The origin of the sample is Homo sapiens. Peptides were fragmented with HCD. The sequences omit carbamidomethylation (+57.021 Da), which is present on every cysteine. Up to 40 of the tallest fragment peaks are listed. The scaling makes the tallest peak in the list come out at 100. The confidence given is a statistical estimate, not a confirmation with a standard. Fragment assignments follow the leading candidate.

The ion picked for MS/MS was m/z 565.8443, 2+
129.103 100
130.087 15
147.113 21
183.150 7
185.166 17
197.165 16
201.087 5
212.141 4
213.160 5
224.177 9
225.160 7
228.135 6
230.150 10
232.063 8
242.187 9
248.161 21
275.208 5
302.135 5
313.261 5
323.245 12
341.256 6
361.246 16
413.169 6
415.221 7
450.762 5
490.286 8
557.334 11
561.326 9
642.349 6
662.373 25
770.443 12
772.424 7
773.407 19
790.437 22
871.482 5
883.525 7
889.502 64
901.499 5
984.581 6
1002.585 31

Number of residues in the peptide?
Peptide length = 10 residues.

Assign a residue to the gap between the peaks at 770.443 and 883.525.
Observed difference: 113.082. Matching residue: leucine or isoleucine (L/I). Residue mass: 113.084.

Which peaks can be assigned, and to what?
147.113: y(1), 248.161: y(2), 361.246: y(3), 490.286: y(4), 561.326: y(5), 662.373: y(6), 790.437: y(7), 889.502: y(8), 1002.585: y(9), 242.187: b(2), 341.256: b(3), 770.443: b(7), 883.525: b(8), 984.581: b(9), 129.103: y(1)-H2O, 130.087: y(1)-NH3, 230.150: y(2)-H2O, 772.424: y(7)-H2O, 773.407: y(7)-NH3, 224.177: b(2)-H2O, 225.160: b(2)-NH3, 323.245: b(3)-H2O, 313.261: a(3), 557.334: precursor-NH3++, 185.166: int. LV-CO, 201.087: int. AE, 213.160: int. LV, 228.135: int. VQ, 302.135: int. TAE, 415.221: int. TAEL

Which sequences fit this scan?
KLVQTAELTK, 99%

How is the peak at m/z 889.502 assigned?
The signal at m/z 889.502 corresponds to y(8), namely the last 8 residues (VQTAELTK), charge 1+.

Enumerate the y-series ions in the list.
y1, y2, y3, y4, y5, y6, y7, y8 and y9.

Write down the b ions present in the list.
b2, b3, b7, b8 and b9.

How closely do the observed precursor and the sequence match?
Theoretical m/z = 565.8426, thus error = +3.0 ppm.